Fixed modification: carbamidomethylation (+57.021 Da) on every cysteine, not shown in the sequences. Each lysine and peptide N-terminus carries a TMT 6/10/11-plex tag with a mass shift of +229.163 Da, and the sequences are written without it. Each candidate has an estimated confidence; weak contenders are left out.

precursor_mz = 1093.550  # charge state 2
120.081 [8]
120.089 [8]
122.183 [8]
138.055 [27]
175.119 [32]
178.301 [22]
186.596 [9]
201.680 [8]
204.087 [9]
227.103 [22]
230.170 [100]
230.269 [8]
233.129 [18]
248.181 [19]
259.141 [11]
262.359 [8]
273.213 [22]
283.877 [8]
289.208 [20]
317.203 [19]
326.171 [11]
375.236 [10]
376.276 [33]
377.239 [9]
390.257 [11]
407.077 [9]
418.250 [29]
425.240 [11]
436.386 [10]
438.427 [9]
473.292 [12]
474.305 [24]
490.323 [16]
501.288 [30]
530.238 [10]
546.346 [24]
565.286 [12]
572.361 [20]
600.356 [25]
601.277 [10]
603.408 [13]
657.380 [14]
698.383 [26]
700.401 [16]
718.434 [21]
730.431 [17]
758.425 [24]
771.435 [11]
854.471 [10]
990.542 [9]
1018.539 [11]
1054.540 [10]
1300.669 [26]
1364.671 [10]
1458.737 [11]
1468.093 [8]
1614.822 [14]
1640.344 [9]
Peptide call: STM[+15.9949]VGTPYWM[+15.9949]APEVVTR
Match probability: 99%
Mods: oxidation on M3 and oxidation on M10
Matched intensity: 49%
Residues the ladder does not order: V4-T6, P7-M10, P12-E13, V15-T16
Interpreted peaks:
120.081 [8] ?
120.089 [8] ?
122.183 [8] ?
138.055 [27] ?
175.119 [32] y1+
178.301 [22] ?
186.596 [9] ?
201.680 [8] ?
204.087 [9] ?
227.103 [22] ?
230.170 [100] tag ion
230.269 [8] ?
233.129 [18] ?
248.181 [19] ?
259.141 [11] y2-NH3+
262.359 [8] ?
273.213 [22] ?
283.877 [8] ?
289.208 [20] a1+
317.203 [19] b1+
326.171 [11] internal PEV
375.236 [10] y3+
376.276 [33] ?
377.239 [9] ?
390.257 [11] a2+
407.077 [9] ?
418.250 [29] b2+
425.240 [11] internal PEVV
436.386 [10] ?
438.427 [9] ?
473.292 [12] ?
474.305 [24] y4+
490.323 [16] ?
501.288 [30] b3-CH4SO+
530.238 [10] ?
546.346 [24] ?
565.286 [12] b3+
572.361 [20] ?
600.356 [25] b4-CH4SO+
601.277 [10] ?
603.408 [13] ?
657.380 [14] b5-CH4SO+
698.383 [26] ?
700.401 [16] y6+
718.434 [21] ?
730.431 [17] ?
758.425 [24] b6-CH4SO+
771.435 [11] y7+
854.471 [10] y8-CH4SO+
990.542 [9] ?
1018.539 [11] b8-CH4SO+
1054.540 [10] ?
1300.669 [26] y11-CH4SO+
1364.671 [10] y11+
1458.737 [11] y13-CH4SO+
1468.093 [8] ?
1614.822 [14] ?
1640.344 [9] ?

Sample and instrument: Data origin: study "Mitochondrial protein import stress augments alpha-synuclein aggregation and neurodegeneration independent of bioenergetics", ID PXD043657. Sampled organism(s): Mus musculus. Experimental condition: material: spinal cord, Triton X-100 insoluble fraction; extract: 0.5% Triton X-100 insoluble fraction. Peptides were produced with trypsin as the protease. Instrument for these spectra: Orbitrap Fusion Lumos.